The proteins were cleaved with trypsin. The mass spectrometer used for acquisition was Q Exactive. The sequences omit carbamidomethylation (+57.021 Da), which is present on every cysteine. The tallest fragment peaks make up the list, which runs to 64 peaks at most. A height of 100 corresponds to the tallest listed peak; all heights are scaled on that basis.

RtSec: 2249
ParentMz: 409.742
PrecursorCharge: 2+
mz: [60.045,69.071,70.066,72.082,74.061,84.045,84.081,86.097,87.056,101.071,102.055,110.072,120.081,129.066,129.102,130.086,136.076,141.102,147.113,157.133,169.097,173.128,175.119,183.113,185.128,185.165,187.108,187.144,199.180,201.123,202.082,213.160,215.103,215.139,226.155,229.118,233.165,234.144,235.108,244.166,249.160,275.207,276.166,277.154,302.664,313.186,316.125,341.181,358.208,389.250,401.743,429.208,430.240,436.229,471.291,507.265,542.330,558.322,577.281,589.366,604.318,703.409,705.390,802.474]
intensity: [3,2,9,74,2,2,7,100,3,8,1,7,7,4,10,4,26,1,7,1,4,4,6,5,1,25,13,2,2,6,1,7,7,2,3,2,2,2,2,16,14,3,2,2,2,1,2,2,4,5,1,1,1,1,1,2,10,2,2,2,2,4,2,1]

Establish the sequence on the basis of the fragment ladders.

The precursor's neutral mass is 817.469 Da, given m/z 409.742 and charge 2+.

Reading from the C-terminal end, the y series starts at water plus a proton (19.018):
y1 147.113: +128.095 = K
y2 244.166: +97.053 = P
y3 358.208: +114.042 = N
y4 471.291: +113.083 = L/I
y5 542.330: +71.039 = A
y6 705.390: +163.060 = Y
Between the last y ion and the whole peptide (MH+): 113.09 = L/I

The matched sequence, LYALNPK, has a theoretical mass of 817.470 Da. The masses do not tell L from I, so that choice is not read from the ladders.

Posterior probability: 0.99
Assigned peaks: 70.066 -> P immonium, 84.081 -> K-NH3 immonium, 86.097 -> L/I immonium, 87.056 -> N immonium, 129.102 -> y1-H2O, 130.086 -> y1-NH3, 136.076 -> Y immonium, 147.113 -> y1, 157.133 -> internal AL-CO, 185.128 -> internal AL, 226.155 -> y2-H2O, 235.108 -> internal YA, 244.166 -> y2, 249.160 -> a2, 277.154 -> b2, 341.181 -> y3-NH3, 358.208 -> y3, 471.291 -> y4, 542.330 -> y5, 705.390 -> y6